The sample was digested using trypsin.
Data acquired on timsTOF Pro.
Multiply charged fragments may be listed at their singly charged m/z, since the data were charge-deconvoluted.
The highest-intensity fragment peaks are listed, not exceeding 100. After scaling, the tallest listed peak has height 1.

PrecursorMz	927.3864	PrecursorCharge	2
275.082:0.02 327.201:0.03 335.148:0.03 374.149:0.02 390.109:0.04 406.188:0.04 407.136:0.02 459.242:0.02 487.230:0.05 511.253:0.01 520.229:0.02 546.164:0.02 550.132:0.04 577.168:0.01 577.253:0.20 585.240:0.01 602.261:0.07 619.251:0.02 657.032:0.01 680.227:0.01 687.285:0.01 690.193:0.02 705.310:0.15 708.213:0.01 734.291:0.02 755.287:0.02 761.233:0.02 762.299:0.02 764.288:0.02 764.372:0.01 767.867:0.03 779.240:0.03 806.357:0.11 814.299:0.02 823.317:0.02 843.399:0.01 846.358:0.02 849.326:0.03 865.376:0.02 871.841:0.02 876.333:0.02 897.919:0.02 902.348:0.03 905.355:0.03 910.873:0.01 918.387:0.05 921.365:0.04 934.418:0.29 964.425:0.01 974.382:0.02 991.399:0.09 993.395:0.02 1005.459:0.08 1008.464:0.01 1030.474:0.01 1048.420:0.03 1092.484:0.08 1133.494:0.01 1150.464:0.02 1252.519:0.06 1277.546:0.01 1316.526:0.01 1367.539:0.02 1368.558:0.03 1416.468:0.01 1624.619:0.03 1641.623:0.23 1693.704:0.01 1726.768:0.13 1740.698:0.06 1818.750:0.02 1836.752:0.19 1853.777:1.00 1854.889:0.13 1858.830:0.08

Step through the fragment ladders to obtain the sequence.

The precursor at m/z 927.3864, charge 2+, has a neutral mass of 1852.758 Da.

y series, C-terminal residue first, counted from water plus a proton (19.018):
y2 335.148: +316.130 = a gap consistent with C(+57.02) + R
y3 406.188: +71.040 = A
y4 520.229: +114.041 = N
y5 577.253: +57.024 = G
y6 705.310: +128.057 = Q
y7 806.357: +101.047 = T
y? 934.418: +128.061 = a gap consistent with Q, or A + G
y? 1005.459: +71.041 = A
y? 1092.484: +87.025 = S
y? 1252.519: +160.035 = C(+57.02)
y? 1367.539: +115.020 = D
y? 1641.623: +274.084 = a gap consistent with C(+57.02) + N
y? 1740.698: +99.075 = V
Step from the final y ion to the whole peptide (MH+): 113.07 = L/I

b ions, from the N-terminus, starting at a proton (1.007):
b? 327.201: +326.194 = an unassigned stretch
b? 487.230: +160.029 = C(+57.02)
b? 602.261: +115.031 = D
b? 762.299: +160.038 = C(+57.02)
b? 849.326: +87.027 = S
b? 991.399: +142.073 = perhaps A + A
b? 1048.420: +57.021 = G
b? 1277.546: +229.126 = a gap consistent with K + T, or Q + T

b 327.201 plus y 1641.623 differs from the neutral mass plus two protons by 114.05 = N
b 991.399 plus y 934.418 differs from the neutral mass plus two protons by 71.04 = A

That gives LVNC[Carbamidomethyl]DC[Carbamidomethyl]SAAGTQGNA[316.130]; these steps do not settle the rest. L stands for leucine or isoleucine, which have the same mass.

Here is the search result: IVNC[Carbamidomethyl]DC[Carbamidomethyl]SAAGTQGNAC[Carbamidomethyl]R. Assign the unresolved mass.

316.130 = C[Carbamidomethyl]R (calculated 316.132)
The whole peptide comes to 1852.761 Da, against 1852.758 measured.

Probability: 0.99
Peaks accounted for:
mz,ion
335.148,y2
406.188,y3
520.229,y4
577.253,y5
705.310,y6
806.357,y7
934.418,y9
1005.459,y10
1092.484,y11
1252.519,y12
1367.539,y13
764.288,y14(2+)
1641.623,y15
1740.698,y16
327.201,b3
487.230,b4
602.261,b5
762.299,b6
849.326,b7
991.399,b9
1048.420,b10
1277.546,b12
846.358,y8-17
755.287,y14-18(2+)
1624.619,y15-17
585.240,b5-17
902.348,b8-18
974.382,b9-17
1316.526,b13-18
459.242,a4
918.387,p-18(2+)
1853.777,p
275.082,int(NC[Carbamidomethyl])
374.149,int(VNC[Carbamidomethyl])
390.109,int(NC[Carbamidomethyl]D)